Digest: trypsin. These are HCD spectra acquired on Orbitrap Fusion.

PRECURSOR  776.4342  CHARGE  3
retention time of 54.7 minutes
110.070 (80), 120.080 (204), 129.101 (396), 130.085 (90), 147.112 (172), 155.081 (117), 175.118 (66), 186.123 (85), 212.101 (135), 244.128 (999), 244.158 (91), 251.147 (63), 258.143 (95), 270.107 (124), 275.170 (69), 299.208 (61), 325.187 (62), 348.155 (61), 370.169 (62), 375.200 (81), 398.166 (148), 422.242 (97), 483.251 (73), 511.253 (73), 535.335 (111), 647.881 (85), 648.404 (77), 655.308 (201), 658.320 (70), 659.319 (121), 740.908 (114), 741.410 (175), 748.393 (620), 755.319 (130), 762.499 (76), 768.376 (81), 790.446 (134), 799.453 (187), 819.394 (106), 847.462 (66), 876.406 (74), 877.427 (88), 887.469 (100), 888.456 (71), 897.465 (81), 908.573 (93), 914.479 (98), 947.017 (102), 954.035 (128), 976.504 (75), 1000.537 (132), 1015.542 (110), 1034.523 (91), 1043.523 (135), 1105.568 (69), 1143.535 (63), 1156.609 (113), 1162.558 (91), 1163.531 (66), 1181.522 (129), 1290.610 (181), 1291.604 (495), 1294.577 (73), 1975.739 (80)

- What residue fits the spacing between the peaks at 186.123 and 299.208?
  The gap amounts to 113.085; the matching residue is leucine or isoleucine (L/I) at residue mass 113.084.

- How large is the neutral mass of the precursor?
  The neutral mass is 2326.281 Da, from (m/z − 1.00728) × 3.

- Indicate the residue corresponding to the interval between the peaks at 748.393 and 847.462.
  With a residue mass of 99.068, valine (V) matches the gap of 99.069.

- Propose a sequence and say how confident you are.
  GKLHVLLFKEEGEVPASAFQK
Chance of being right: 99%

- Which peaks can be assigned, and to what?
  147.112 [y1+]; 275.170 [y2+]; 422.242 [y3+]; 748.393 [y7+]; 847.462 [y8+]; 976.504 [y9+]; 1162.558 [y11+]; 1291.604 [y12+]; 186.123 [b2+]; 299.208 [b3+]; 535.335 [b5+]; 648.404 [b6+]; 908.573 [b8+]; 647.881 [b11++]; 740.908 [b13++]; 790.446 [b14++]; 129.101 [y1-H2O+]; 130.085 [y1-NH3+]; 258.143 [y2-NH3+]; 888.456 [y16-NH3++]; 110.070 [imm. H]; 120.080 [imm. F]; 741.410 [b13++ 13C]

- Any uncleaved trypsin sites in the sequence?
  Cleavage was missed after K2 and K9, for a total of 2.

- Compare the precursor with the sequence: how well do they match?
  The m/z should be 776.4301 in theory, so the error is +5.3 ppm.

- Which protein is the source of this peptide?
  Caveolae-associated protein 3 (CAVIN3, Q969G5), residues 120 to 140.